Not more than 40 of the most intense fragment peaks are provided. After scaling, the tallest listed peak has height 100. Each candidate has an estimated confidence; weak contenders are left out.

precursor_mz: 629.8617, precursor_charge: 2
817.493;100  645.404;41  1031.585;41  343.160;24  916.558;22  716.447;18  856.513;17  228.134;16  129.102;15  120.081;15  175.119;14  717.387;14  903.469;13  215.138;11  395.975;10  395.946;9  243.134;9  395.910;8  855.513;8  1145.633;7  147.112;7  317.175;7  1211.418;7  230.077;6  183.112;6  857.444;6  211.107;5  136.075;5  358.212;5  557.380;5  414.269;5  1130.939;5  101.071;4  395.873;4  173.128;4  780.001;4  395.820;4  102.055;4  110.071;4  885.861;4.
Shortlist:
#1 LNDVTAPLFLR | 0.99
Mods: none
Formula: C58H95N15O16
Backbone bonds with an ion: 7 of 10
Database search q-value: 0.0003
Precursor neutral mass: 1257.709 Da
Residues the ladder does not order: P7-L10
Interpreted peaks: 817.493 (y7), 645.404 (y5), 1031.585 (y9), 343.160 (b3), 916.558 (y8), 716.447 (y6), 228.134 (b2), 120.081 (F immonium), 175.119 (y1), 1145.633 (y10), 230.077 (int ND), 211.107 (b2-NH3), 358.212 (int PLF)

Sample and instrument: Sample organism: Schistosoma mansoni. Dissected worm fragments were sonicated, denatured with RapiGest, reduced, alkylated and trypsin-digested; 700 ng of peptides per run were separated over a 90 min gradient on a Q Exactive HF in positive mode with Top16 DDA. Sample details: material: esophageal fragment of adult worm; time: adult, 45 days after mouse infection. The proteins were cleaved with trypsin. Measured on Q Exactive HF.